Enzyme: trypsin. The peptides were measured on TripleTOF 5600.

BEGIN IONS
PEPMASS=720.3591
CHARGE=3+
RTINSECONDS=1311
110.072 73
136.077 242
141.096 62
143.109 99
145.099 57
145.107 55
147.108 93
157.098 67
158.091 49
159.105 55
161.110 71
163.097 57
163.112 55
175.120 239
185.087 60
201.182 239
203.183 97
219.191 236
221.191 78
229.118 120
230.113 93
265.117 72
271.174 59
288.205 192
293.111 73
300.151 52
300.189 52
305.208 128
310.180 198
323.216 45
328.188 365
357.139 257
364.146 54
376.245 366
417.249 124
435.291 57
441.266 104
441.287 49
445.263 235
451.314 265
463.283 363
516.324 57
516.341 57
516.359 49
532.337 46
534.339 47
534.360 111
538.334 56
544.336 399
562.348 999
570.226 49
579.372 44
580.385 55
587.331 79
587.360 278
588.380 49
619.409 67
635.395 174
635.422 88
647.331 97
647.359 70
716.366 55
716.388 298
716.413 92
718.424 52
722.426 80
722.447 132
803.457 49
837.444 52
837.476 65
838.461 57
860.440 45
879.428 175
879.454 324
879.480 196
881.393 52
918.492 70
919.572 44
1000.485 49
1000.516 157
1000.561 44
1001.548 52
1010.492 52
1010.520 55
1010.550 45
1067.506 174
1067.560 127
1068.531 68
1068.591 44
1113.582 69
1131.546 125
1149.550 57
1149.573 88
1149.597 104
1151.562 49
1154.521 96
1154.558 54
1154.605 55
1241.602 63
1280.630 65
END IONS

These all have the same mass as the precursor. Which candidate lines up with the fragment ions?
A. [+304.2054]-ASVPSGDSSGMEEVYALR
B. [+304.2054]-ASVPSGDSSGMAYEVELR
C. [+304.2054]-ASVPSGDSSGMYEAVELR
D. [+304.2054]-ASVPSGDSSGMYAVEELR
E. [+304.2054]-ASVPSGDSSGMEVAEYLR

C, i.e. [+304.2054]-ASVPSGDSSGMYEAVELR. Ion types: b and y; matched: 14 for A, 16 for B, 18 for C, 16 for D and 14 for E.

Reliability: 0.99
Fragment annotation:
b3	562.348
b3-H2O	544.336
b1	376.245
b2	463.283
y7	879.454
y6	716.388
y5	587.360
internal PSGD	357.139
immonium Y	136.077
y1	175.120
b2-H2O	445.263
y2	288.205
y9	1067.506
b10-H2O	1131.546
y3	417.249
internal VE	229.118
a3	534.360
b10	1149.573
b7	918.492
b11	1280.630
y11	1241.602
y2-NH3	271.174
a2	435.291
y4	516.324
y10	1154.558
y8	1010.492
y1-NH3	158.091
b6	803.457